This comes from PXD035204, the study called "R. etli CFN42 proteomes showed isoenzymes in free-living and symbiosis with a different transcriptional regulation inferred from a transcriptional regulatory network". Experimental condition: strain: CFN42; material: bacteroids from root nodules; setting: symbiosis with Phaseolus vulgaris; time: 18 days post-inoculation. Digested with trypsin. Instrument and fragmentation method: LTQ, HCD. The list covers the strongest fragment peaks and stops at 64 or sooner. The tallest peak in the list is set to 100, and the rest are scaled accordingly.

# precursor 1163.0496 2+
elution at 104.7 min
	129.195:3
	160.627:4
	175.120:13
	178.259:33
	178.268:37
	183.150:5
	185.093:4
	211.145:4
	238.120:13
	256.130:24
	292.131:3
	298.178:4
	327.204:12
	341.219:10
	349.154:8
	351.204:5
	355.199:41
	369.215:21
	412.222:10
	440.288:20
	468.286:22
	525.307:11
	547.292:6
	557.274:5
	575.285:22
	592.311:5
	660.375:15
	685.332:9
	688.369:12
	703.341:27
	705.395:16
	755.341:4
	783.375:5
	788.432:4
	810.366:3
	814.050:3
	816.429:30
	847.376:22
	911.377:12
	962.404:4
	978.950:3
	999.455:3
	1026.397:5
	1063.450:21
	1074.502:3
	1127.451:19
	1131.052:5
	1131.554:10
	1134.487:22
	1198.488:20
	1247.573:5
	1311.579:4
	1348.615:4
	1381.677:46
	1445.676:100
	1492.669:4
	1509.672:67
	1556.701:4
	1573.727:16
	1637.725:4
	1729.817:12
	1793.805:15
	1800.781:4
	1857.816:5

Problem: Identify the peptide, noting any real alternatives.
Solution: IPSAVGYQPTLATDM[Oxidation]GQM[Oxidation]QER
Probability: 0.99
Not ruled out: none

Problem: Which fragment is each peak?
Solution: 175.120 [y1]; 183.150 [a2]; 211.145 [b2]; 238.120 [int(PSA-H2O)]; 256.130 [int(PSA)]; 298.178 [b3]; 341.219 [a4]; 349.154 [int(GYQ)]; 351.204 [b4-H2O]; 355.199 [int(PSAV)]; 369.215 [b4]; 412.222 [int(PSAVG)]; 440.288 [a5]; 468.286 [b5]; 525.307 [b6]; 575.285 [int(PSAVGY)]; 660.375 [a7]; 688.369 [b7]; 755.341 [y13^2]; 788.432 [a8]; 810.366 [y14-H2O^2]; 816.429 [b8]; 847.376 [y7-CH4SO]; 911.377 [y7]; 962.404 [y8-CH4SO]; 978.950 [y17^2]; 1026.397 [y8]; 1063.450 [y9-CH4SO]; 1127.451 [y9]; 1131.052 [precursor-CH4SO^2]; 1131.554 [precursor-CH4SO^2+i]; 1134.487 [y10-CH4SO]; 1198.488 [y10]; 1247.573 [y11-CH4SO]; 1311.579 [y11]; 1348.615 [y12-CH4SO]; 1445.676 [y13-CH4SO]; 1509.672 [y13]; 1573.727 [y14-CH4SO]; 1637.725 [y14]; 1729.817 [b17-NH3]; 1800.781 [y15]; 1857.816 [y16]

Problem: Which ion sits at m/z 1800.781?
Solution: That peak, m/z 1800.781, is y15: the last 15 residues (YQPTLATDMGQMQER), charge 1+.

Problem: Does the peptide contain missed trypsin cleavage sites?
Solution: None were missed.

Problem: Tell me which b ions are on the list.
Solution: b2, b3, b4, b5, b6, b7 and b8.